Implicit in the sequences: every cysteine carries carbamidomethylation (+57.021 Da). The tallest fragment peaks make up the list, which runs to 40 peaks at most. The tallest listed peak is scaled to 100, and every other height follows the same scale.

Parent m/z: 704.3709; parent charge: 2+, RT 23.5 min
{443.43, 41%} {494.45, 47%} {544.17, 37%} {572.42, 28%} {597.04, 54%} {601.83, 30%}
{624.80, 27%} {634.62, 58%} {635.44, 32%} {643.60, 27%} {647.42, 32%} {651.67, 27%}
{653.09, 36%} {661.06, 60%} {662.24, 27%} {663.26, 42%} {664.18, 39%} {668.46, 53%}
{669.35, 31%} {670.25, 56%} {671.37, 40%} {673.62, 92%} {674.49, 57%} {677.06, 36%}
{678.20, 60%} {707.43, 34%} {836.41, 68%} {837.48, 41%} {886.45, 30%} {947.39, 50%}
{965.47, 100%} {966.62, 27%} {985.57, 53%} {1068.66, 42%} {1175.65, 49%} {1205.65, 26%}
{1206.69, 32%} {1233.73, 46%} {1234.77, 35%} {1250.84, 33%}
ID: SKAREENVATFR [very high, 99%]
Mods: none
Chemical formula: C59H98N20O20
Mass error: +0.4 ppm
Backbone bonds with an ion: 8 of 11
Protein: Neurexin-3 (Nrxn3, Q07310)
Taxon: Rattus norvegicus
Precursor neutral mass: 1406.727 Da
Order not fixed by the main ion series: A3-R4, N7-V8, T10-F11
Identified fragments: y4 at 494.45; y6 at 707.43; y7 at 836.41; y8 at 965.47; y10^2 at 597.04; y11^2 at 661.06; b4 at 443.43; b5 at 572.42; b9 at 985.57; b11 at 1233.73; a11 at 1205.65; y7 13C at 837.48; y8 13C at 966.62; b11 13C at 1234.77

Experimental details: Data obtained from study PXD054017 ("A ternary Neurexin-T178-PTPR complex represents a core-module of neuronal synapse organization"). Organisms in this study: Mus musculus and Rattus norvegicus. The sample: material: brain membrane fraction; treatment: affinity purification with anti-NRX3; method: Orbitrap Elite, CID top10. Proteins were subjected to digestion with trypsin. Fragments were measured at unit resolution, so match them within 0.5 m/z.